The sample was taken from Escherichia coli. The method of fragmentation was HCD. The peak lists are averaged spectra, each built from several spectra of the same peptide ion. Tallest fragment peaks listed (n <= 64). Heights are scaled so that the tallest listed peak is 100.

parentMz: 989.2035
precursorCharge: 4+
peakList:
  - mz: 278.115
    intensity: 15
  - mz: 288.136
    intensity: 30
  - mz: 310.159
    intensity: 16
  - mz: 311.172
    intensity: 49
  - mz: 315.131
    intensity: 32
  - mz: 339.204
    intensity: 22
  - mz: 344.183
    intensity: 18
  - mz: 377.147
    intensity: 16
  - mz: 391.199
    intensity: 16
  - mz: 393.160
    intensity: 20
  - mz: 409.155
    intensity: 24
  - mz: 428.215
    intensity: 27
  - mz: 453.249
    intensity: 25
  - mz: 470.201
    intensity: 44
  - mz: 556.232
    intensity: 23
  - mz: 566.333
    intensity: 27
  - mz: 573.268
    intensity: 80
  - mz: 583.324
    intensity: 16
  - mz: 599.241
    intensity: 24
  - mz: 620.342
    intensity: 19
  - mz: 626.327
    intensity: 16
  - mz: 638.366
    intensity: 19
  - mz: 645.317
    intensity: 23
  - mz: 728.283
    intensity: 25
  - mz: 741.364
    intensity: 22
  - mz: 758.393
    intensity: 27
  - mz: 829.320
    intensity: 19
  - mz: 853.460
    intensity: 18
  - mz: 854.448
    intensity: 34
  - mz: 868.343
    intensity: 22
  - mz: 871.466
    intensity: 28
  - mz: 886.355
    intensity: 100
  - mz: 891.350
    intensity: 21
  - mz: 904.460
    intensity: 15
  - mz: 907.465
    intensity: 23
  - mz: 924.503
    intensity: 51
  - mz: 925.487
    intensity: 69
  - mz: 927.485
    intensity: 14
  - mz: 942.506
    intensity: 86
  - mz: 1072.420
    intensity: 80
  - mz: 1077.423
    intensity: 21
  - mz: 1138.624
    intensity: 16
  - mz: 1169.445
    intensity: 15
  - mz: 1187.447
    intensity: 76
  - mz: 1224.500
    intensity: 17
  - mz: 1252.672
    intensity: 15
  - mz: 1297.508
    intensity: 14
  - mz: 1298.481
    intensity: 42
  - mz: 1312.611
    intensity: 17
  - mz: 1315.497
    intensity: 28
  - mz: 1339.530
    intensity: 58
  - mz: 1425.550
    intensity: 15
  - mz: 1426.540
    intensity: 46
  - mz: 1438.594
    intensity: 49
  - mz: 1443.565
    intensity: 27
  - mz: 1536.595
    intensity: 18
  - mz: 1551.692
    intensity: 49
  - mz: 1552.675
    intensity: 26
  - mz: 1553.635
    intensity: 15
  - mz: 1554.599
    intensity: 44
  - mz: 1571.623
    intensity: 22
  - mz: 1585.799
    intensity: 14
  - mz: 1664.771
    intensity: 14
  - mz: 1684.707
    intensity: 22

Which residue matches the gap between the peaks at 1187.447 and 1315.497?
A residue mass of 128.059, that of glutamine (Q), matches the observed gap of 128.050.

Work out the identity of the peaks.
470.201: y4; 599.241: y5 +E; 728.283: y6 +E; 886.355: y8 +GT; 1072.420: y10 +GE; 1187.447: y11 +D; 1315.497: y12 +Q; 1443.565: y13 +Q; 1571.623: y14 +Q; 1684.707: y15 +L; 871.466: b8; 942.506: b9 +A; 1138.624: b11 +PV; 1252.672: b12 +N; 1585.799: b15 +FDA; 315.131: y3-H2O; 868.343: y8-H2O; 1169.445: y11-H2O; 1297.508: y12-H2O; 1298.481: y12-NH3; 1425.550: y13-H2O; 1426.540: y13-NH3; 1554.599: y14-NH3; 288.136: b3-H2O; 626.327: b6-H2O; 741.364: b7-NH3; 853.460: b8-H2O; 854.448: b8-NH3; 924.503: b9-H2O; 925.487: b9-NH3; 278.115: int NY; 311.172: int PVN; 339.204: int PQL; 377.147: int NFD; 391.199: int NYL; 409.155: int FM(ox)N; 453.249: int PQLN; 566.333: int PQLNL; 573.268: int PVNFD

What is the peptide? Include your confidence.
GTFPQLNLAPVNFDALFM(ox)NYLQQQDGEGTEEHQDA
Confidence in the match: 99%
Next best: -